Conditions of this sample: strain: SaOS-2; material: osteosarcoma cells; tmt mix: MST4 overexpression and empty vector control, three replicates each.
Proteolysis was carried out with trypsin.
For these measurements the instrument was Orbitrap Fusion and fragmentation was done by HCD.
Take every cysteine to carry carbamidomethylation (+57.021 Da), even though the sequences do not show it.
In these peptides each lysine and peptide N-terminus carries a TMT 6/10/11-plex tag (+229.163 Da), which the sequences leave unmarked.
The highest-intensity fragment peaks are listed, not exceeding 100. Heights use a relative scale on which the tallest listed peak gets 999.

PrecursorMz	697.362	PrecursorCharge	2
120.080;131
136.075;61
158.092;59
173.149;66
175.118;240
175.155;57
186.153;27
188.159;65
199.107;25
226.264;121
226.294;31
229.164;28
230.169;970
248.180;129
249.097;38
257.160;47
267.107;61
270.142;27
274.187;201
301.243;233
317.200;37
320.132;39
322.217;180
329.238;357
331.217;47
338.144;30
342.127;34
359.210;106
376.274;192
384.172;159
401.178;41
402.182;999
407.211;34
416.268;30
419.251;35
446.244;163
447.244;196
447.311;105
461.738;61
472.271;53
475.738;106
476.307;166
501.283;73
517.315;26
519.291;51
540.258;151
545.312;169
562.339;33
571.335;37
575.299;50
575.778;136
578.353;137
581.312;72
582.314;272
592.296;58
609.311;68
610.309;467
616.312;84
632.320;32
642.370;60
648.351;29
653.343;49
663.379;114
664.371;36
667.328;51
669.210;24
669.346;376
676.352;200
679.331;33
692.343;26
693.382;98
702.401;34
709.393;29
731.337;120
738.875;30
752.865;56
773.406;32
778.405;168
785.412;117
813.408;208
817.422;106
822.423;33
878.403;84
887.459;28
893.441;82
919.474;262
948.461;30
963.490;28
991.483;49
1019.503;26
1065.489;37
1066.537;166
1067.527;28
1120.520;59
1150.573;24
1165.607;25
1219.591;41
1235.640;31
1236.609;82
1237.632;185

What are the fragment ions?
y1 at 175.118 | y2 at 274.187 | y5 at 663.379 | y6 at 778.405 | y7 at 893.441 | y9 at 1065.489 | b1 at 329.238 | b3 at 501.283 | b4 at 616.312 | b5 at 731.337 | b6 at 878.403 | b7 at 991.483 | b8 at 1120.520 | b9 at 1219.591 | y1-NH3 at 158.092 | y2-NH3 at 257.160 | a1 at 301.243 | a7 at 963.490 | immonium F at 120.080 | whole tag at 230.169

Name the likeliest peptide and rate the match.
VGDN[Deamidated]DFLEVR, confident, 99%

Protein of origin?
GTP-binding protein 1 (GTPBP1, O00178), residues 153 to 162.

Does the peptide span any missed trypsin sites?
No missed cleavages.

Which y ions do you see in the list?
y1, y2, y5, y6, y7 and y9.